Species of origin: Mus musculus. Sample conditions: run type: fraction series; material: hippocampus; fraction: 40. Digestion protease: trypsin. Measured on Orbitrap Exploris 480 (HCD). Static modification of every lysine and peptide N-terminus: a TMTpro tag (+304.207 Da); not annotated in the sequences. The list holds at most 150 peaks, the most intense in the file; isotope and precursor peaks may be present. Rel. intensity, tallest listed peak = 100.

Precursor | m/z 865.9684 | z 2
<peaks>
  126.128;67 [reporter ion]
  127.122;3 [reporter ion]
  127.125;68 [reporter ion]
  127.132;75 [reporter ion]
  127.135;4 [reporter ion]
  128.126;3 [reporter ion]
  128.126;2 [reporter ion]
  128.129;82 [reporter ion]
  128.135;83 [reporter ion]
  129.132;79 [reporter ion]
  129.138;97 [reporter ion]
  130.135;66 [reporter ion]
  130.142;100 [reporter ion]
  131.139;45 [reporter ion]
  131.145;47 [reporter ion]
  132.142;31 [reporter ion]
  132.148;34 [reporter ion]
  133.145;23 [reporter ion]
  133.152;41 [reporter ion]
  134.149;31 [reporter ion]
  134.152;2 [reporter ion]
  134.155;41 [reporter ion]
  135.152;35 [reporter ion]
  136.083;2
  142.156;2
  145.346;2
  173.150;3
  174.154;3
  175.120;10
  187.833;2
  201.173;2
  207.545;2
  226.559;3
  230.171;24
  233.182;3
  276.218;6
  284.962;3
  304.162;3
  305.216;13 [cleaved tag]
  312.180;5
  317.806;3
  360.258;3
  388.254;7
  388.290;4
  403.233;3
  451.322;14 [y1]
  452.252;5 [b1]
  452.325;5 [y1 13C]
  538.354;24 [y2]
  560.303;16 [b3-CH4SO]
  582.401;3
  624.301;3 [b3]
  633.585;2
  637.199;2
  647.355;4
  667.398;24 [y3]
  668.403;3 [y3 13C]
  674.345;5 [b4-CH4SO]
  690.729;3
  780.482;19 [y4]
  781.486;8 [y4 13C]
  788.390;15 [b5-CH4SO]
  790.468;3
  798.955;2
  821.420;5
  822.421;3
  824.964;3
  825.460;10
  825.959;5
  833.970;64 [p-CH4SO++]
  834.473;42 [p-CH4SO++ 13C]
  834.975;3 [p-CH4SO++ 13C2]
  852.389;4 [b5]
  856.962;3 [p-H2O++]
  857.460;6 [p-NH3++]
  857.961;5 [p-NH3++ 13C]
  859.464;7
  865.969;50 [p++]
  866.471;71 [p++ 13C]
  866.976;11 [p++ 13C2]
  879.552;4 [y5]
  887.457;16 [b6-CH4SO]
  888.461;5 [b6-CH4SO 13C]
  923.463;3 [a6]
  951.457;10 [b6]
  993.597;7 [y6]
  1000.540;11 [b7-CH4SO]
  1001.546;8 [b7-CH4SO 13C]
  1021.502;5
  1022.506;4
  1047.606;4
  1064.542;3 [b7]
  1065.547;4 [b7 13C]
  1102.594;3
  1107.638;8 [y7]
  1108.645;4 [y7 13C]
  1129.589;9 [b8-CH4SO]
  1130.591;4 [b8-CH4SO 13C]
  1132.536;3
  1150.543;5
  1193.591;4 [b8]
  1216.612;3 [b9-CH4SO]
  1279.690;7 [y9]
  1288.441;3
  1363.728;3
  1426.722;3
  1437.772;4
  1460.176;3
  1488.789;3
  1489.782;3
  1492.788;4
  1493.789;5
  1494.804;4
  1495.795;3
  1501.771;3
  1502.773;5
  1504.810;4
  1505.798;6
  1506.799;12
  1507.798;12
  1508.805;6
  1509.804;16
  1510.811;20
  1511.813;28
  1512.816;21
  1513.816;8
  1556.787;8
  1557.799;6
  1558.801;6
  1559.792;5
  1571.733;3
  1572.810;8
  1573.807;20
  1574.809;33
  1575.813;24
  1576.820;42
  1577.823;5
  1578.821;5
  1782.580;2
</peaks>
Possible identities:
1) M[+15.9949]GDNNVIESK (confident)
Modifications: oxidation on M1; Chemical formula: C60[13C]14H125N15[15N]4O25S; Precursor mass error: +3.3 ppm; Intensity explained: 75%; Backbone bonds with an ion: 8 of 9; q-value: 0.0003; Protein match: Dynactin subunit 6 (Dctn6, Q9WUB4); Taxon: Mus musculus; Stretches of unproven order: G2-D3